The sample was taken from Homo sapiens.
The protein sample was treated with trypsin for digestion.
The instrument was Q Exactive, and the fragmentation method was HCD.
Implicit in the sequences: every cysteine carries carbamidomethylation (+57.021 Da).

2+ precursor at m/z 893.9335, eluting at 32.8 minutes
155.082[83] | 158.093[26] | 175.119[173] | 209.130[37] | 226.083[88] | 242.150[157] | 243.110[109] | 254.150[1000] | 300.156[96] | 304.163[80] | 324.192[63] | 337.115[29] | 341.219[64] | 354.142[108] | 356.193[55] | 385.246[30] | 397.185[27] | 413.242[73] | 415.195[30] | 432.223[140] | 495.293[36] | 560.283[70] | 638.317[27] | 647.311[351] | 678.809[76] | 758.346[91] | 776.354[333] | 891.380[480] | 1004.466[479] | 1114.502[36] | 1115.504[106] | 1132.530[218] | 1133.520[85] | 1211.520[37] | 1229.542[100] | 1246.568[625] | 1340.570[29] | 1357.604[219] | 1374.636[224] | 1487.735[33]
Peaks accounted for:
175.119  y1 +R
304.163  y2 +E
432.223  y3 +Q
560.283  y4 +Q
647.311  y5 +S
776.354  y6 +E
891.380  y7 +D
1004.466  y8 +L
1132.530  y9 +Q
1246.568  y10 +N
1374.636  y11 +Q
1487.735  y12 +L
300.156  b3 +(+27.99)-ATV
413.242  b4 +L
158.093  y1-17
415.195  y3-17
758.346  y6-18
1114.502  y9-18
1115.504  y9-17
1229.542  y10-17
1357.604  y11-17
678.809  y11-18^2
638.317  b6-17
385.246  a4
242.150  LQ internal
243.110  QN internal
341.219  VLQ internal
356.193  LQN internal
Proposed peptides:
  (+27.99)-ATVLQNQLDESQQER (speculative)
  AT(+27.99)VLQNQLDESQQER (speculative)
These differ only in where the modification sits.
Measured neutral mass: 1785.852 Da